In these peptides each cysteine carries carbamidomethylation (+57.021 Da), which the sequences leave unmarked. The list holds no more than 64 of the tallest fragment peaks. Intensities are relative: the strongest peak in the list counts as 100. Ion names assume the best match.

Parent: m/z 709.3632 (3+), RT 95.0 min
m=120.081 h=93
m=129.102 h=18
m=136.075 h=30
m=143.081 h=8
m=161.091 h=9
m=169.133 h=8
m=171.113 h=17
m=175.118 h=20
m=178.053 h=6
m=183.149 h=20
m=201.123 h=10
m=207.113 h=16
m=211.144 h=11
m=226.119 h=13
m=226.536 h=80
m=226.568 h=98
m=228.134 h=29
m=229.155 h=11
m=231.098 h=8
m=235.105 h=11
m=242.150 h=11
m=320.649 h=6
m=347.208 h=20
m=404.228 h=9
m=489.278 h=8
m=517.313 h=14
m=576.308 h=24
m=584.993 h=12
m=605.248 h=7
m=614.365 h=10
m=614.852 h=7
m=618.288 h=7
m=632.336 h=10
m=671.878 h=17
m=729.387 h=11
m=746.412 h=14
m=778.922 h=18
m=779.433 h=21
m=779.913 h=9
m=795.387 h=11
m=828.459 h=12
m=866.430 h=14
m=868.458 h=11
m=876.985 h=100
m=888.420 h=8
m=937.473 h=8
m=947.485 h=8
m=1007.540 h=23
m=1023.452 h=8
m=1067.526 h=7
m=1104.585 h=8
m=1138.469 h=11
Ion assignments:
- 120.08: imm(F)
- 136.08: imm(Y)
- 175.12: y1
- 242.15: b2
- 347.21: y3
- 404.23: y4
- 517.31: y5
- 632.34: y6
- 795.39: y7
- 866.43: y8
- 937.47: y9
- 947.49: b8
Possible sequences:
- LQDFDKSIIEAAYDLGATR | almost certain
Mods: none; Chemical formula: C94H148N24O32; Theoretical neutral mass: 2125.0691 Da; Error: -0.6 ppm; Bond coverage: 10 of 18; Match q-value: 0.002; Protein: ABC transporter permease (CBS1_08985, A0ABX5QTG9); Position in protein: 151-169; Organism: Fervidobacterium changbaicum; Stretches of unproven order: L1-Q2, D3-I8, I9-E10, A17-T18

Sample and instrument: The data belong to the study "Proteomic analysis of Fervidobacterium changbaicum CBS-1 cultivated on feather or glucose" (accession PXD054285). Sampled organism(s): Fervidobacterium changbaicum. Bead-beating protein extraction, short SDS-PAGE migration, single band excision, cysteine alkylation, trypsin digestion; Exploris 480 data-dependent acquisition, label-free spectral counting. The sample: strain: CBS-1; genome: CP026721. The sample was digested using trypsin. Acquired on Orbitrap Exploris 480.